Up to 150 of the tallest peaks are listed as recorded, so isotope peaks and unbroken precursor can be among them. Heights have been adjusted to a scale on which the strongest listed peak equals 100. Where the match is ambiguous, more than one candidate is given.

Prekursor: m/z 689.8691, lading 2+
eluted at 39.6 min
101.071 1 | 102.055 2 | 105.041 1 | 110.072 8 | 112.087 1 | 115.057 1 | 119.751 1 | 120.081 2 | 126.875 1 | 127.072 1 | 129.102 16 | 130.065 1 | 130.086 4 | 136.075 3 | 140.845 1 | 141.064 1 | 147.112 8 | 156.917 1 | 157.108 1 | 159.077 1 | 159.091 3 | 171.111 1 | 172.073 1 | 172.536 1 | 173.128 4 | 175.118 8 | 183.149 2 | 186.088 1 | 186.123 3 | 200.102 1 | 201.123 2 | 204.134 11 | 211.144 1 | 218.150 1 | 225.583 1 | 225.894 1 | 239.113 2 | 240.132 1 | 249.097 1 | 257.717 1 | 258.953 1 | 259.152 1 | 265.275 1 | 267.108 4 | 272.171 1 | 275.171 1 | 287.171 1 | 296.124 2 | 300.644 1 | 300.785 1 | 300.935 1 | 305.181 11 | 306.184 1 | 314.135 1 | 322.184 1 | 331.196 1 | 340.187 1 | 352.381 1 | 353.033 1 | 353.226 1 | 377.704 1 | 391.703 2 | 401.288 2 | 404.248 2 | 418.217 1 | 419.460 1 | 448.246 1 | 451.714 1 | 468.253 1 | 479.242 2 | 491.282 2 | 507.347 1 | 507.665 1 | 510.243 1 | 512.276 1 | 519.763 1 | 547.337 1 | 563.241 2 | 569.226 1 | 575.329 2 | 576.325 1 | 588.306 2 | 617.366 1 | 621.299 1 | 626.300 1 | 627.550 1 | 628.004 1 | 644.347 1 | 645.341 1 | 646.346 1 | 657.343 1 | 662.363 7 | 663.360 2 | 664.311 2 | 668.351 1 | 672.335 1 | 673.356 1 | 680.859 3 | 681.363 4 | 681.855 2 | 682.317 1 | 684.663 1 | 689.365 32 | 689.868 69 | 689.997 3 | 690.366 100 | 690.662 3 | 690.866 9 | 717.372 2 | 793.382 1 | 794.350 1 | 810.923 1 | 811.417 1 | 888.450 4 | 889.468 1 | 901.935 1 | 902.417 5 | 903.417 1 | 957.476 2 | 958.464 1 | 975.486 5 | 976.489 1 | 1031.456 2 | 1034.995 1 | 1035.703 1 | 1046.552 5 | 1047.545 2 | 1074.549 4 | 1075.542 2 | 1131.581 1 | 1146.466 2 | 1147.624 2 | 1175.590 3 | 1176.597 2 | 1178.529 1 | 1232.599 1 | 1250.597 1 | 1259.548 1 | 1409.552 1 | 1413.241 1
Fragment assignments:
m/z 147.112: y1
m/z 204.134: y2
m/z 305.181: y3
m/z 404.248: y4
m/z 491.282: y5
m/z 717.372: y7
m/z 575.329: b5
m/z 662.363: b6
m/z 888.450: b8
m/z 975.486: b9
m/z 1074.549: b10
m/z 1175.590: b11
m/z 588.306: b11^2
m/z 1232.599: b12
m/z 129.102: y1-18
m/z 130.086: y1-17
m/z 186.123: y2-18
m/z 287.171: y3-18
m/z 644.347: b6-18
m/z 645.341: b6-17
m/z 957.476: b9-18
m/z 958.464: b9-17
m/z 479.242: b9-18^2
m/z 547.337: a5
m/z 680.859: precursor-18^2
m/z 681.363: precursor-17^2
m/z 689.868: precursor^2
m/z 296.124: int SPE-18
m/z 314.135: int SPE
m/z 102.055: immonium E
m/z 112.087: immonium R-17
m/z 120.081: immonium F
m/z 306.184: y3+i
m/z 646.346: b6-17+i
m/z 663.360: b6+i
m/z 690.366: precursor^2+i
m/z 690.866: precursor^2+2i
m/z 976.489: b9+i
m/z 1176.597: b11+i
Match: RSIFASPESVTGK
Confidence: secure, 99%
Molecular formula: C60H99N17O20; Backbone bonds with an ion: 7 of 12; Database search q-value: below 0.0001; Source protein: Survival of motor neuron-related-splicing factor 30 (SMNDC1, O75940); Observed mass: 1377.724 Da
Apparently also in the isolation window: HESGASIKIDEPLEGSEDR/3 at m/z 690.33, with y1 175.118, b2 267.108, y5 563.241, b6 569.226, b7 682.317, y8 902.417, y9 1031.456

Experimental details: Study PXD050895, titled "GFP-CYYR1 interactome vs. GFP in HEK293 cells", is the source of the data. The material is from Homo sapiens. Experimental condition: strain: HEK293; material: cell lysate; extract: GFP-Trap affinity pull-down. Enzymatic digestion was performed using trypsin. Spectra were recorded on Q Exactive HF-X using HCD fragmentation.